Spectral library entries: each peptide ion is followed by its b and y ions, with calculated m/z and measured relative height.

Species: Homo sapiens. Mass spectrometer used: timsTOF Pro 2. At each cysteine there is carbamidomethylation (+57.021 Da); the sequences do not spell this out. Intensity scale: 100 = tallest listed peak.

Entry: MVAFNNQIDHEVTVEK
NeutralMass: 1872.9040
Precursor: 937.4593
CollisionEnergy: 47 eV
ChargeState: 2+
mz_array: [276.155, 476.271, 563.265, 575.340, 677.308, 805.366, 918.450, 956.468, 1299.579, 1311.654, 1499.695]
intensity_array: [73, 93, 100, 45, 54, 55, 53, 94, 51, 41, 34]
assignment: ["y2", "y4", "b5", "y5", "b6", "b7", "b8", "y8", "b11", "y11", "b13"]

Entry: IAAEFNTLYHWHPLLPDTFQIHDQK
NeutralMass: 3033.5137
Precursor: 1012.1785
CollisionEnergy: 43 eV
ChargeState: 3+
mz_array: [275.171, 385.208, 390.198, 527.257, 640.341, 747.367, 790.886, 844.941, 847.428, 903.970, 915.468, 1006.510, 1016.516, 1088.042, 1228.596, 1252.130, 1254.639, 1346.653, 1425.704, 1551.817]
intensity_array: [68, 48, 53, 70, 28, 20, 46, 39, 45, 100, 45, 42, 28, 67, 27, 56, 49, 30, 89, 32]
assignment: ["y2", "b4", "y3", "y4", "y5", "b7", "b13²⁺", "y14²⁺", "b14²⁺", "b15²⁺", "y7", "y16²⁺", "y8", "y17²⁺", "y10", "y20²⁺", "b21²⁺", "b11", "y23²⁺", "y13"]

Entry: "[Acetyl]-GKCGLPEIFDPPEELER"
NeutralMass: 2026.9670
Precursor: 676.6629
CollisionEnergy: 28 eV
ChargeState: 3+
mz_array: [328.165, 449.229, 492.735, 522.763, 558.270, 566.269, 655.323, 677.329, 687.333, 897.450, 927.435, 984.463, 1044.518, 1131.532, 1373.658]
intensity_array: [7, 8, 6, 7, 7, 10, 14, 100, 21, 4, 7, 7, 4, 8, 5]
assignment: ["b6²⁺", "b8²⁺", "y8²⁺", "b9²⁺", "b5", "y9²⁺", "b6", "b12²⁺", "y11²⁺", "b8", "b16²⁺", "y8", "b9", "y9", "y11"]